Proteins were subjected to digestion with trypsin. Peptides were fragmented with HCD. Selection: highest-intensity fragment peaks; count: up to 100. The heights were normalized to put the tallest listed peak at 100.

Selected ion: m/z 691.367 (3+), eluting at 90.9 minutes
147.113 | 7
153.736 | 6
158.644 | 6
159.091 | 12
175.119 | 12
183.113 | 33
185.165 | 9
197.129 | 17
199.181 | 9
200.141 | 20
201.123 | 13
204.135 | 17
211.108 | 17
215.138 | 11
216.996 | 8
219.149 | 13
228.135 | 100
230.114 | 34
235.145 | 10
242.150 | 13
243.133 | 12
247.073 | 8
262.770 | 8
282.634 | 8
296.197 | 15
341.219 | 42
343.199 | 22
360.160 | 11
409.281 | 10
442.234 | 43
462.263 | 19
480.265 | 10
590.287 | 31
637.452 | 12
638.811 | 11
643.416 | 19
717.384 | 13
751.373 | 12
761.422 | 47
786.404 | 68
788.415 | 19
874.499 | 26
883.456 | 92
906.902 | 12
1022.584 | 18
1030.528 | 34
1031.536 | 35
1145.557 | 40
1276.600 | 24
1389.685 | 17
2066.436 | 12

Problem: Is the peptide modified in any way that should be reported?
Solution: The answer is no.

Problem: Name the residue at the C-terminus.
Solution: Residue: arginine (R).

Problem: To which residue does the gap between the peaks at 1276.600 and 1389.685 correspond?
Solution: A residue mass of 113.084, that of leucine or isoleucine (L/I), matches the observed gap of 113.085.

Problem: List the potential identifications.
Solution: LNLLTQLMDFPPVHMFR (confidence 0.99)

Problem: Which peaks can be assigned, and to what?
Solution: 175.119 [y1 +R] | 590.287 [y4 +HMF] | 786.404 [y6 +PV] | 883.456 [y7 +P] | 442.234 [y7++] | 1030.528 [y8 +F] | 1145.557 [y9 +D] | 1276.600 [y10 +M] | 638.811 [y10++] | 1389.685 [y11 +L] | 228.135 [b2 +LN] | 341.219 [b3 +L] | 211.108 [b2-NH3] | 200.141 [a2] | 197.129 [internal-PV] | 215.138 [internal-LT] | 230.114 [internal-TQ] | 242.150 [internal-QL] | 247.073 [internal-MD] | 343.199 [internal-LTQ] | 360.160 [internal-LMD] | 1031.536 [y8 isotope]

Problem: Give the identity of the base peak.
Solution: The signal at m/z 228.135 corresponds to b2, namely the first 2 residues (LN), charge 1+.

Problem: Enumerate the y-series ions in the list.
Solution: y1, y4, y6, y7, y8, y9, y10 and y11.